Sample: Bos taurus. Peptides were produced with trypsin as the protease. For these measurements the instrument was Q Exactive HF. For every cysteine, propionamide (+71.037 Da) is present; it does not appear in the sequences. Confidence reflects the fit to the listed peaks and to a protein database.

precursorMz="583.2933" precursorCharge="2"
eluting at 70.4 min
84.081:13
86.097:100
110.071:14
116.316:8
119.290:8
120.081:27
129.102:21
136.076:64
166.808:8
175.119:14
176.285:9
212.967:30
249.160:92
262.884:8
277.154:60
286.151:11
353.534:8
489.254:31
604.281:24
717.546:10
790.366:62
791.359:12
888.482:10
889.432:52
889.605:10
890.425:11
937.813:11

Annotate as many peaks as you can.
175.12 -> y(1) +R | 489.25 -> y(3) +WQ | 604.28 -> y(4) +D | 790.37 -> y(5) +W | 889.43 -> y(6) +V | 277.15 -> b(2) +LY | 286.15 -> y(2)-NH3 | 249.16 -> a(2) | 86.10 -> L/I immonium | 136.08 -> Y immonium

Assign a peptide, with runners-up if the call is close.
1. LYVWDWQR | 99%

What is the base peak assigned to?
The ion L/I immonium gives the peak at m/z 86.097; it corresponds to the immonium ion of leucine or isoleucine.

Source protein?
Methanethiol oxidase (SELENBP1, Q2KJ32), residues 228 to 235.

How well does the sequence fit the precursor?
The deviation from the calculated m/z of 583.2931 is +0.4 ppm.